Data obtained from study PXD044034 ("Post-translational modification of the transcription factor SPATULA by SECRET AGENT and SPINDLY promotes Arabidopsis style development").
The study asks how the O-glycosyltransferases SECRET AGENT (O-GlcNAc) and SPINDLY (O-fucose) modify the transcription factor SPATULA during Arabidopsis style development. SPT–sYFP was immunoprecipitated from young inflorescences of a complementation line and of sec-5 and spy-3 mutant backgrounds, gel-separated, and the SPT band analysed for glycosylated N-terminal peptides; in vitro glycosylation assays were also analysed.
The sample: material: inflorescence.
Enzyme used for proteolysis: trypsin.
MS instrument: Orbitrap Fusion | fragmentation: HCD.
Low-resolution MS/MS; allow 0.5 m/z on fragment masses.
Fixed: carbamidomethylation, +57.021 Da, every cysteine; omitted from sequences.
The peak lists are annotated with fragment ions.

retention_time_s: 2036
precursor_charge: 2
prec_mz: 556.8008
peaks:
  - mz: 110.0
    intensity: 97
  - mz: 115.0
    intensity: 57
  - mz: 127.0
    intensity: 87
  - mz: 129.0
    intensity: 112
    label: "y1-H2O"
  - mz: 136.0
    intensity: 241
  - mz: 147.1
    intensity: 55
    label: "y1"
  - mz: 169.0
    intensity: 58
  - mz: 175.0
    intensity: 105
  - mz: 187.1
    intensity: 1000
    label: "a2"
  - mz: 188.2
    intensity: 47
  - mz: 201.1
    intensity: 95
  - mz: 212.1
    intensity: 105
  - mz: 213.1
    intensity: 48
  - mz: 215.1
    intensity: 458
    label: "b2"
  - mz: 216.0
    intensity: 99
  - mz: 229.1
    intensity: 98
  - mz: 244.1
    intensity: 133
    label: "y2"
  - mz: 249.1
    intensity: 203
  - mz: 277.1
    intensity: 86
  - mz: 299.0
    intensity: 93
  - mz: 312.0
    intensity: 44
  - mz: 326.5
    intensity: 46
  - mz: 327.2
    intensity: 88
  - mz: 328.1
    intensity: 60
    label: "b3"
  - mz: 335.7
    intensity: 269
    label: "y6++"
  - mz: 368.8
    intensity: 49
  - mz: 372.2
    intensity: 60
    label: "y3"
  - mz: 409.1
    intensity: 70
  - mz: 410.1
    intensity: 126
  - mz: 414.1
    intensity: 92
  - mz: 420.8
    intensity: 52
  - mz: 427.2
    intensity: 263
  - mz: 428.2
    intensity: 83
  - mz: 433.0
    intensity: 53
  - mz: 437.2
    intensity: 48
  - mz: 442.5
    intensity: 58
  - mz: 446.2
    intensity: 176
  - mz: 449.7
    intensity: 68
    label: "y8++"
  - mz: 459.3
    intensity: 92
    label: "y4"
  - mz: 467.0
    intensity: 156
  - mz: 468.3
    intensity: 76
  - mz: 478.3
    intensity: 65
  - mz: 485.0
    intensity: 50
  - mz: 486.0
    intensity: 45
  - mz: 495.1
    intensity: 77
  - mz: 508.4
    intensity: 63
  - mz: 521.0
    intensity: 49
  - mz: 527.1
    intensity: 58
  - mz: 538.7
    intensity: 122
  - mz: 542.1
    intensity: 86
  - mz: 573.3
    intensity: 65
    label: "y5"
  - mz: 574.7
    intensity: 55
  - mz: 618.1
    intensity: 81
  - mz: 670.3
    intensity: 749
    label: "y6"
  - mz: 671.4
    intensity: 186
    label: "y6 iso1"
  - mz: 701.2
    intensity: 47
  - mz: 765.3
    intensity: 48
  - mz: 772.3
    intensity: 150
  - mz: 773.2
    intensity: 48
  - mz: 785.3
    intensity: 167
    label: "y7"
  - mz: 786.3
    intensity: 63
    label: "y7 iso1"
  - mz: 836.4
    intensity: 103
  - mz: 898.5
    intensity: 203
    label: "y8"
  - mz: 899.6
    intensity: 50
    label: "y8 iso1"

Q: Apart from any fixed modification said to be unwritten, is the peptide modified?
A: None to report.

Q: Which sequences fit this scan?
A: {"DVLDPNSKPK": "very strong, 99%"}

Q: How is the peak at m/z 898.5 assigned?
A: Identity of m/z 898.5: y8 - the last 8 residues (LDPNSKPK), charge 1+.

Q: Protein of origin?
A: Probable UDP-N-acetylglucosamine--peptide N-acetylglucosaminyltransferase SEC (SEC, Q9M8Y0), residues 749 to 758 (shared; other genes: 3).

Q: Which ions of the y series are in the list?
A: y1, y2, y3, y4, y5, y6, y7 and y8.

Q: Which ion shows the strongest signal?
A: It is a2 at m/z 187.1: the first 2 residues (DV), charge 1+, minus CO.